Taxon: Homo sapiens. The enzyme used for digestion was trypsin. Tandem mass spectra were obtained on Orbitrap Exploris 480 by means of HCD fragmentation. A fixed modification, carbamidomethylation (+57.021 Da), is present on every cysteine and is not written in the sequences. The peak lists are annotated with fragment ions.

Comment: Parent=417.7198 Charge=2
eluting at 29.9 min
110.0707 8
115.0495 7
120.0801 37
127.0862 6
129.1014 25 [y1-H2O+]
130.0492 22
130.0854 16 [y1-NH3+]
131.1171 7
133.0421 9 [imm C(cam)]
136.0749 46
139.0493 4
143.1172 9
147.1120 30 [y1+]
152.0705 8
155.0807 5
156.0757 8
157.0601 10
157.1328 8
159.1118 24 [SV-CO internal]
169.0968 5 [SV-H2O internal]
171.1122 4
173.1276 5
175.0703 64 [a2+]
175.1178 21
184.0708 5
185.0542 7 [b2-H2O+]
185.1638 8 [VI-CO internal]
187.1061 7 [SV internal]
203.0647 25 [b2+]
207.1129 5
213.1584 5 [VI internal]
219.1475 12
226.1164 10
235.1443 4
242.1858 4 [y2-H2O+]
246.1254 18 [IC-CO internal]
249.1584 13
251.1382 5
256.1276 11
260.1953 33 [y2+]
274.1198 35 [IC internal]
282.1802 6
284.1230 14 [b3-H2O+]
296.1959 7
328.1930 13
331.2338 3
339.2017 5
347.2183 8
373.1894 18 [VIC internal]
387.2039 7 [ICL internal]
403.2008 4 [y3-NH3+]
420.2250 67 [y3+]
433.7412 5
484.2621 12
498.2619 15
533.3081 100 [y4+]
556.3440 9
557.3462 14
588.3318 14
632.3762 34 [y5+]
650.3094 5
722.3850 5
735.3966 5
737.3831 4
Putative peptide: DSVICLK [very strong]
Molecular formula: C35H63N9O12S
Calculated monoisotopic mass: 833.4317 Da
Mass error: -8.0 ppm
Bonds covered: 5 of 6
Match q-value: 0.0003
Protein match: Complement decay-accelerating factor (CD55, P08174)
Residues: 77-83
Species: Homo sapiens
Order taken from the database: D1-S2